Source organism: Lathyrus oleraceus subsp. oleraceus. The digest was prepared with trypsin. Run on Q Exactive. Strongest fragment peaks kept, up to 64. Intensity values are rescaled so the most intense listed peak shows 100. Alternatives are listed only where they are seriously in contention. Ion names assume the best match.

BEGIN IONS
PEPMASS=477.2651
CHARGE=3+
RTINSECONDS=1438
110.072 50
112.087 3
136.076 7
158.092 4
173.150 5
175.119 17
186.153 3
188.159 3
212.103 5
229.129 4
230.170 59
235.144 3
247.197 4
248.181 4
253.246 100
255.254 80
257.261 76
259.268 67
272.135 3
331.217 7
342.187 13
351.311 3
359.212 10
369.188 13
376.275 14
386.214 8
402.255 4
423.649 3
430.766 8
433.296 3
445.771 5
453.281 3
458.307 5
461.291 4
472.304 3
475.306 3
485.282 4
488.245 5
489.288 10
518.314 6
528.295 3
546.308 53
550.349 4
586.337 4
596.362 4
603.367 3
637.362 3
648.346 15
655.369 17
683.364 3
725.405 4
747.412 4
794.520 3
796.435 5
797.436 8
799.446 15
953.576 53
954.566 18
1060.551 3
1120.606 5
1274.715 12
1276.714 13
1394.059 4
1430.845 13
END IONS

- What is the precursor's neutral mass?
  In daltons, 1428.773, from (m/z − 1.00728) × 3.

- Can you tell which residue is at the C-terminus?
  Arginine (R)

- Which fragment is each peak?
  y1 +R 175.119
y3 +PN 386.214
y4 +V 485.282
y5 +Y 648.346
y6 +V 747.412
b1 +(tmt)-T 331.217
b2 +A 402.255
b3 +S 489.288
b4 +G 546.308
b5 +H 683.364
b5^2 342.187
y1-NH3 158.092
y2-NH3 272.135
y3-NH3 369.188
b4-H2O 528.295
a3 461.291
a4 518.314
a5 655.369
immonium H 110.072
immonium R-NH3 112.087
immonium Y 136.076
whole tag 230.170

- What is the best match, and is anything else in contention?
  (tmt)-TASGHVYVPNR
Conf.: 0.99
Not ruled out: nothing close

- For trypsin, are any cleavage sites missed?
  None were missed.